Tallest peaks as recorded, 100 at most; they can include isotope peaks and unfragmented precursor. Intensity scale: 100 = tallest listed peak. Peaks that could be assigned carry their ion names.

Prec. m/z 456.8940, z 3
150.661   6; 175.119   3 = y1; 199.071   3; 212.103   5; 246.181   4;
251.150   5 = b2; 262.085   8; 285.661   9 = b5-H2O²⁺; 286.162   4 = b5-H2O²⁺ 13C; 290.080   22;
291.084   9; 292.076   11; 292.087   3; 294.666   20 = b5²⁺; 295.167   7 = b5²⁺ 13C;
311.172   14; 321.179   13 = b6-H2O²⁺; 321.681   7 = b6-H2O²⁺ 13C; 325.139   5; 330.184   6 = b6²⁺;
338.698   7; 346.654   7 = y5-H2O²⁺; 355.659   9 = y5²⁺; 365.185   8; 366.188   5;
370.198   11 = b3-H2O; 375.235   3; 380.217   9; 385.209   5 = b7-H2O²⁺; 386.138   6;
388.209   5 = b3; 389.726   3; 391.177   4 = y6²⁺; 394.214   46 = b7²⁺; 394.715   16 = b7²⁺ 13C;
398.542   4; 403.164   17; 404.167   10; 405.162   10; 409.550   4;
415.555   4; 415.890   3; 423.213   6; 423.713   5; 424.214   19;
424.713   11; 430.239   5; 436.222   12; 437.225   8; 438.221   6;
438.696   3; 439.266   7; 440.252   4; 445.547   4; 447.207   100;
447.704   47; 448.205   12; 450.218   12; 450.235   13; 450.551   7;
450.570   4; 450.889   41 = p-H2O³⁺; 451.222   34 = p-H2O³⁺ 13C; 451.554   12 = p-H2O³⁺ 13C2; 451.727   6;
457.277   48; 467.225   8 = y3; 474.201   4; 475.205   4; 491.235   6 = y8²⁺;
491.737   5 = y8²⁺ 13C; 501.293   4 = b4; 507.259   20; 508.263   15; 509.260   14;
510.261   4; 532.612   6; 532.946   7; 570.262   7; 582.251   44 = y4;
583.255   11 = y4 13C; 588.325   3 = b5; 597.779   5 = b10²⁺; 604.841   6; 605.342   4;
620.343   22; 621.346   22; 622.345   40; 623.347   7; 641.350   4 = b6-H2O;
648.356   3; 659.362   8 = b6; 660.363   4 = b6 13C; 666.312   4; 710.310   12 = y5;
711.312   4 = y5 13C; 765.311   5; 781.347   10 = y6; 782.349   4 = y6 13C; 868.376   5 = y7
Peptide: HIHLSAQDYER [0.99]
Formula: C59H89N19O19
Error: +1.4 ppm
Backbone bonds with an ion: 8 of 10
Observed mass: 1367.660 Da
Order not shown by the fragments: H1-I2, Y9-E10

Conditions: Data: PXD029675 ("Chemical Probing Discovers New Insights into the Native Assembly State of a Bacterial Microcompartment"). Derived from Salmonella enterica subsp. enterica serovar Typhimurium str. LT2. Conditions of this sample: strain: LT2; treatment: DSSO cross-linker. Digestion: trypsin. Precursors were fragmented using CID; instrument: Orbitrap Fusion Lumos.